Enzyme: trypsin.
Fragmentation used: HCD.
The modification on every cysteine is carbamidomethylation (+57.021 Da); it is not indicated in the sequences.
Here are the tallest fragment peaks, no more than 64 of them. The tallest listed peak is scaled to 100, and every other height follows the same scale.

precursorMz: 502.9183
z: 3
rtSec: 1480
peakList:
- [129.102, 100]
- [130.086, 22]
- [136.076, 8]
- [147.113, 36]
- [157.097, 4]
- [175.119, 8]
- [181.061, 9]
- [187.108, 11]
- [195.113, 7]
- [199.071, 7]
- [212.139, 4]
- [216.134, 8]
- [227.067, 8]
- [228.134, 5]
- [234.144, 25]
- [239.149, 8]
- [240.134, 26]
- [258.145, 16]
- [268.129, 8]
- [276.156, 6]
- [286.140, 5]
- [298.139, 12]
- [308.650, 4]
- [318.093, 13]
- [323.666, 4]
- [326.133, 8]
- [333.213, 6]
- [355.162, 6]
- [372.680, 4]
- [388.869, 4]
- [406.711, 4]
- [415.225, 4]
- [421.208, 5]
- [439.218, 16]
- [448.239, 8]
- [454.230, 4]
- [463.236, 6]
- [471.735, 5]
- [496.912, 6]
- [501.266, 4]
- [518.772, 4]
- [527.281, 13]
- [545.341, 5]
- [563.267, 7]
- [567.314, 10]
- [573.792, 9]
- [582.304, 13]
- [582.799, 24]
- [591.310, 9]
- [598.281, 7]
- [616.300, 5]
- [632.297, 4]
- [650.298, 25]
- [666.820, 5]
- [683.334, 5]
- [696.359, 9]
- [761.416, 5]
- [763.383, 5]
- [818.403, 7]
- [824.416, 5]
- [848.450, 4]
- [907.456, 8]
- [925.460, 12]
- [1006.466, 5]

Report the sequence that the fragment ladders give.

The precursor is at m/z 502.9183, its charge is 3+, and its neutral mass is 1505.733 Da.

y-ion ladder, read starting at the C-terminus, from H2O plus a proton (19.018):
y1 147.113: +128.095 = K
y2 276.156: +129.043 = E
y3 439.218: +163.062 = Y
y4 567.314: +128.096 = K
y5 696.359: +129.045 = E
y6 824.416: +128.057 = Q
y7 925.460: +101.044 = T
Remainder from the last y ion to MH+: 581.28 = a stretch that the mass alone does not identify

From a start of one proton (1.007), the b ions read from the N-terminal end:
b? 227.067: +226.060 = a stretch that the mass alone does not identify
b? 326.133: +99.066 = V
b? 683.334: +357.201 = a stretch that the mass alone does not identify

Between the cleavages of b 326.133 and y 925.460, by the precursor mass: 256.15 = a gap (could be K + Q, in either order)

So far the sequence reads [gap 226.060]V[gap 256.15]TQEKYEK, with masses in place of the unread parts.

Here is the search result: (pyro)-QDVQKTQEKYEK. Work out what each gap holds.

Gap 226.060 -> (pyro)-QD (226.059)
Gap 256.15 -> QK (256.154)
Calculated mass 1505.736 Da; observed 1505.733 Da.

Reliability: 0.99
Peaks accounted for:
| m/z | ion |
|---|---|
| 129.102 | y1-H2O |
| 130.086 | y1-NH3 |
| 136.076 | immonium Y |
| 147.113 | y1 |
| 199.071 | a2 |
| 227.067 | b2 |
| 228.134 | int(VQ) |
| 258.145 | y2-H2O |
| 276.156 | y2 |
| 298.139 | a3 |
| 326.133 | b3 |
| 421.208 | y3-H2O |
| 439.218 | y3 |
| 454.230 | y7-H2O^2+ |
| 463.236 | y7^2+ |
| 496.912 | prec-H2O^3+ |
| 518.772 | y8-NH3^2+ |
| 527.281 | y8^2+ |
| 567.314 | y4 |
| 582.304 | y9-H2O^2+ |
| 582.799 | y9-NH3^2+ |
| 591.310 | y9^2+ |
| 616.300 | b10^2+ |
| 683.334 | b6 |
| 696.359 | y5 |
| 824.416 | y6 |
| 907.456 | y7-H2O |
| 925.460 | y7 |